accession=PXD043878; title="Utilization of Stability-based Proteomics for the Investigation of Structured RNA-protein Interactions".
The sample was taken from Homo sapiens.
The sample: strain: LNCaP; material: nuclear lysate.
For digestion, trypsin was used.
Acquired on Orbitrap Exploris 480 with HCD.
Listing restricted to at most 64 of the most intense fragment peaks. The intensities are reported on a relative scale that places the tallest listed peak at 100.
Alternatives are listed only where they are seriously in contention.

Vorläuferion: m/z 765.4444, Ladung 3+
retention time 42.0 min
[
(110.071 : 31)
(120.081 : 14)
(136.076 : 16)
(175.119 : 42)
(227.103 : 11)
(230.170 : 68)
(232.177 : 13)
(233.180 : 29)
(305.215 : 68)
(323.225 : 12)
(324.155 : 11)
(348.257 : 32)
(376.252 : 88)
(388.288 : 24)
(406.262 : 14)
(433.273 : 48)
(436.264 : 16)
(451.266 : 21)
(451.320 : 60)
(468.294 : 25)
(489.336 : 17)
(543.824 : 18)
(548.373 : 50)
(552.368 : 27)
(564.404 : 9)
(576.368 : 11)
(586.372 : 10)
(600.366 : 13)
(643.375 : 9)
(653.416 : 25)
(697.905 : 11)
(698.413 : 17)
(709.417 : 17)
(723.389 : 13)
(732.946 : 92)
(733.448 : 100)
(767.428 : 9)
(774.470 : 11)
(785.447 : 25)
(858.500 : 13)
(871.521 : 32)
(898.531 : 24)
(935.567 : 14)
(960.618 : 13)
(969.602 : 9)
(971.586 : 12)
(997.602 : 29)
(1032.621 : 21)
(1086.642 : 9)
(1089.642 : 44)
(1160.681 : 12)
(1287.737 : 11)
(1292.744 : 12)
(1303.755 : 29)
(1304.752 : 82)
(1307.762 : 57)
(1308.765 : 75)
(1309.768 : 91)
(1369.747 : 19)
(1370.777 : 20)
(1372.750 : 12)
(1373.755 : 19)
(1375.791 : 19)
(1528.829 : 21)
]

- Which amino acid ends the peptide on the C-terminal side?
  It is lysine (K).

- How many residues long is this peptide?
  Its length is 15 residues.

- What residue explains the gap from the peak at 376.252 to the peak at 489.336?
  Here the gap is 113.084, a match for leucine or isoleucine (L/I) with its residue mass of 113.084.

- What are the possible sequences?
  [TMTpro]-ALRETLPAEQDLTTK[TMTpro], confident, 99%

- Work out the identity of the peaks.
  y1 451.320, y2 552.368, y3 653.416, b1 376.252, b2 489.336, b3²⁺ 323.225, b9²⁺ 643.375, b11 1528.829, b5-NH3 858.500, b6-NH3 971.586, a1 348.257, cleaved tag 305.215

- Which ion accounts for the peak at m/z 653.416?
  m/z 653.416 is identified as y3, representing the last 3 residues (TTK), charge 1+.

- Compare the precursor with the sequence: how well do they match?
  The calculated value is m/z 765.4452, and the resulting error is -1.1 ppm.

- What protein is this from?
  Proteasome subunit alpha type-1 (PSMA1, P25786), residues 194 to 208.

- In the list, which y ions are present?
  y1, y2 and y3.